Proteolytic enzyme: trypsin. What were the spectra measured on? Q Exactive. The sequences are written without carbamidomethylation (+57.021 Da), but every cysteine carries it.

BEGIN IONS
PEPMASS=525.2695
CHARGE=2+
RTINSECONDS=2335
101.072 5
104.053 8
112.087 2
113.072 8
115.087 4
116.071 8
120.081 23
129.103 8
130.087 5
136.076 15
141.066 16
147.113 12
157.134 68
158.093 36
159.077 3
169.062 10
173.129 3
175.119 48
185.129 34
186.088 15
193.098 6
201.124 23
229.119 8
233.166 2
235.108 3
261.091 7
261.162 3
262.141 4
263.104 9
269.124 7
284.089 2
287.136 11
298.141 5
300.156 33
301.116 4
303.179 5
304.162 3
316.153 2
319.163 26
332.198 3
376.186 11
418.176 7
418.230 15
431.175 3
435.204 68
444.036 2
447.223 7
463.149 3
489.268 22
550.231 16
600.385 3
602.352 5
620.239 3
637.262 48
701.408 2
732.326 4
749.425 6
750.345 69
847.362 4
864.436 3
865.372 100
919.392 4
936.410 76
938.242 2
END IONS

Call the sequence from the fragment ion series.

Precursor: m/z 525.2695; charge: 2+; neutral mass: 1048.524 Da.

For the y series, read from the C-terminus and start from water plus a proton (19.018):
y1 147.113: +128.095 = K
y2 262.141: +115.028 = D
y3 319.163: +57.022 = G
y4 418.230: +99.067 = V
y5 489.268: +71.038 = A
y6 602.352: +113.084 = L/I
y7 749.425: +147.073 = F
What is left from the last y ion to MH+: 300.11 = tentatively H + Y, or N + W, order unknown

b ladder, starting at 1.007 for a proton, read from the N-terminus:
b2 186.088: +185.081 = tentatively A + N, or G + Q, order unknown
b3 301.116: +115.028 = D

So far the sequence reads (185.081 Da)DFLAVGDK, with masses in place of the unread parts. L stands for leucine or isoleucine, which have the same mass.

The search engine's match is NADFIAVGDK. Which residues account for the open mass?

- NA: calculated 185.080, observed 185.081
Its calculated mass is 1048.519 Da, and the precursor gives 1048.524.

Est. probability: 0.99
Matched peaks: F immonium 120.081, y1-H2O 129.103, y1-NH3 130.087, y1 147.113, a2 158.093, b2-NH3 169.062, b2 186.088, y2 262.141, b3-NH3 284.089, b3 301.116, y3 319.163, y4 418.230, y5 489.268, y6 602.352, y7 749.425
Another precursor seems to contribute: IADLSDMER [z=2] - y1 175.119, b2 185.129, b3 300.156, y2 304.162, y3 435.204, y4 550.231, y5 637.262, y6 750.345, y7 865.372, y8 936.410